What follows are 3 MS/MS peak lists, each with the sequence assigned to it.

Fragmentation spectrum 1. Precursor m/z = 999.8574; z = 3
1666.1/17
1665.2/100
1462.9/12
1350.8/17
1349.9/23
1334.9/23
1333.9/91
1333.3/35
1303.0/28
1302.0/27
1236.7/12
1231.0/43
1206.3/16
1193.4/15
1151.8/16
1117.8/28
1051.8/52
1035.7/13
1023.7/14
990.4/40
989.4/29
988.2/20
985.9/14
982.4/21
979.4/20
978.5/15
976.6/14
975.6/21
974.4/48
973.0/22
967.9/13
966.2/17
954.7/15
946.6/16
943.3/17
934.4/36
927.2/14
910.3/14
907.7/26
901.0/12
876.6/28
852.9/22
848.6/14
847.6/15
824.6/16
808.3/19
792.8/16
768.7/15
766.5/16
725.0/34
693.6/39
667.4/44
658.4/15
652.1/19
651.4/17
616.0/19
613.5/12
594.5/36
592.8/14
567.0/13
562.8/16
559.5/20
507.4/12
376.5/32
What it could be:
* (+229.16)-LISGEFIGALAM(+15.99)SEPNAGSDVVSMK(+229.16) (confidence 99%)
Molecular formula: C125[13C]8H219N29[15N]2O42S2; Matched intensity: 51%; Protein: Isovaleryl-CoA dehydrogenase, mitochondrial (Ivd, Q9JHI5); Observed mass: 2996.550 Da
Identified fragments: {"376.5": "y1", "507.4": "y2", "594.5": "y3", "693.6": "y4", "792.8": "y5", "907.7": "y6", "1051.8": "y8", "1236.7": "y10", "1333.9": "y11", "667.4": "y11++", "1462.9": "y12", "876.6": "b6", "1117.8": "b9", "1231.0": "b10", "1302.0": "b11", "725.0": "b12++", "768.7": "b13++", "1665.2": "b14", "974.4": "b17++", "967.9": "y17-H2O++", "1303.0": "b24-H2O++", "1334.9": "y11 isotope", "1666.1": "b14 isotope"}

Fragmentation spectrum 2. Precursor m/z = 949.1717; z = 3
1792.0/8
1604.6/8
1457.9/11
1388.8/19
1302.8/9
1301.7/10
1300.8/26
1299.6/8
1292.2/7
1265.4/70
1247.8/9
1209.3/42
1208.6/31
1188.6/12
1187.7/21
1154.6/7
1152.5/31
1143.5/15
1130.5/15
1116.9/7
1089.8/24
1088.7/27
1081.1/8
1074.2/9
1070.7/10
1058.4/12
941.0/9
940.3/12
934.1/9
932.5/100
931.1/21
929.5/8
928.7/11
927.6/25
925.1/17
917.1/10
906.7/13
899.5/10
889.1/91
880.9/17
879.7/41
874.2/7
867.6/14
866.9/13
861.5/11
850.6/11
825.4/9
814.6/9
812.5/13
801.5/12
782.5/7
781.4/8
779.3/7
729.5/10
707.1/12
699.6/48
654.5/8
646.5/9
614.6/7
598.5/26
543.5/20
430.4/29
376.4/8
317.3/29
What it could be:
* (+229.16)-LAALTPGFTGADISNVC(+57.02)NEAALIAAR (confidence 90%)
Molecular formula: C121[13C]4H206N33[15N]O39S; Matched intensity: 45%; Protein: Mitochondrial inner membrane m-AAA protease component AFG3L1 (Afg3l1, Q920A7); Observed mass: 2844.493 Da
Identified fragments: {"317.3": "y3", "430.4": "y4", "543.5": "y5", "614.6": "y6", "814.6": "y8", "1088.7": "y10", "1187.7": "y11", "1388.8": "y13", "1074.2": "y21++", "598.5": "b4", "699.6": "b5", "1457.9": "b13", "729.5": "b13++", "879.7": "b16++", "1081.1": "b19++", "1116.9": "b20++", "1152.5": "b21++", "1208.6": "b22++", "1265.4": "b23++", "1300.8": "b24++", "1070.7": "y10-H2O", "1089.8": "y10 isotope", "1188.6": "y11 isotope"}

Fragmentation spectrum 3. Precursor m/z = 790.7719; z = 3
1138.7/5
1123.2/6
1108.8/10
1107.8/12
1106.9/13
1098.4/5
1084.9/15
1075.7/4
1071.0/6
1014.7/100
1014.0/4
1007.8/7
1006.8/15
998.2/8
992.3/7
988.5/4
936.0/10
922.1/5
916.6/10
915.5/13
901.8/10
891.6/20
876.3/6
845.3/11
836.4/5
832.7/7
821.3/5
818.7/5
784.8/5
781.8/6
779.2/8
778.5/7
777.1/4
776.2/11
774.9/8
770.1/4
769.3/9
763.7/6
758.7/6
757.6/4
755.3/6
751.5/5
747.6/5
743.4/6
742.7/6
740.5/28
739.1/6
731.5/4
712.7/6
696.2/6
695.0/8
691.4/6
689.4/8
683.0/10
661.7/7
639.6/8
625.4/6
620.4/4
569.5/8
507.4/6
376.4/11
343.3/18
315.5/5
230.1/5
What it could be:
* (+229.16)-LPELNPAERDDLASIMK(+229.16) (confidence 99%)
Molecular formula: C98[13C]8H178N24[15N]2O32S; Matched intensity: 45%; Protein: Galactose-1-phosphate uridylyltransferase (Galt, Q03249); Observed mass: 2369.294 Da
Identified fragments: {"376.4": "y1", "507.4": "y2", "620.4": "y3", "891.6": "y6", "639.6": "y9++", "845.3": "y13++", "901.8": "y14++", "1014.7": "y16++", "343.3": "b1", "569.5": "b3", "625.4": "b9++", "683.0": "b10++", "740.5": "b11++", "832.7": "b13++", "998.2": "b16++", "695.0": "y10-H2O++", "1075.7": "b8-H2O"}

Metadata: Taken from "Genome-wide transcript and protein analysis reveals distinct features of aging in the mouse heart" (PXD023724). The biological source of the sample is Mus musculus. Whole hearts lysed in SDS buffer, reduced/alkylated, methanol/chloroform precipitated, Lys-C/trypsin digested, TMT 10-plex labelled, basic reversed-phase fractionated into 24 fractions, LC-MS/MS on Orbitrap Fusion. Digestion enzyme: trypsin. MS2 spectra: CID, acquired on Orbitrap Fusion. Fragment tolerance: 0.5 m/z.